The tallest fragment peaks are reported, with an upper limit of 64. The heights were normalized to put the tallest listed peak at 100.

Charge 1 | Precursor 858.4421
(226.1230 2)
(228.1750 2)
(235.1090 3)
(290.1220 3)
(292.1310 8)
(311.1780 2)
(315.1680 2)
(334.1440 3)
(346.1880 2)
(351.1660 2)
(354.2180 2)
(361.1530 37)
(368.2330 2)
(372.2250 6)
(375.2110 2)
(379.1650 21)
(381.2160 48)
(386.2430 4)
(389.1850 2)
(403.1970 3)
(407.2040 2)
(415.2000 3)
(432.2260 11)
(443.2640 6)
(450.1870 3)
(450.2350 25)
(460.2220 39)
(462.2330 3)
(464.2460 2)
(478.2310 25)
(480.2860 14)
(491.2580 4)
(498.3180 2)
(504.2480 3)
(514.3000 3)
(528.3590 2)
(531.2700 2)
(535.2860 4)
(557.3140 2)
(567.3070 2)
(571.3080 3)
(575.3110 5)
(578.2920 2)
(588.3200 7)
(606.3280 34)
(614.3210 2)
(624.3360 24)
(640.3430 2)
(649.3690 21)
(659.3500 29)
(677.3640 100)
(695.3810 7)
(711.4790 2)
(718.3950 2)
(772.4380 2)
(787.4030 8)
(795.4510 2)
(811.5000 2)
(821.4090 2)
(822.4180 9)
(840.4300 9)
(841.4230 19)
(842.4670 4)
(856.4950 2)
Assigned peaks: 228.1750 is int VK; 235.1090 is b2; 292.1310 is b3; 351.1660 is a4; 361.1530 is b4-H2O; 372.2250 is int GSVK; 379.1650 is b4; 381.2160 is y3; 386.2430 is int SVKA; 450.2350 is a5; 460.2220 is b5-H2O; 478.2310 is b5; 480.2860 is y4; 588.3200 is b6-H2O; 606.3280 is b6; 624.3360 is y6; 649.3690 is a7; 659.3500 is b7-H2O; 677.3640 is b7; 787.4030 is y7; 840.4300 is precursor-H2O; 841.4230 is precursor-NH3
Suggested sequence: AYGSVKAY
Chance of being right: 99%
Next best: n/a
Modified residues: none; Calculated monoisotopic mass: 857.4283 Da; Matched intensity: 80%; Bonds covered: 7 of 7; Precursor neutral mass: 857.435 Da; Residues whose order the peaks leave open: none

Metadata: Sample origin: Homo sapiens. Sample details: material: pancreatic islets; clinical group: non-diabetic donor; treatment: none (untreated); extract: HLA class I-bound peptides (W6/32 immunoprecipitation). No protease was added before measurement. Recorded on timsTOF SCP.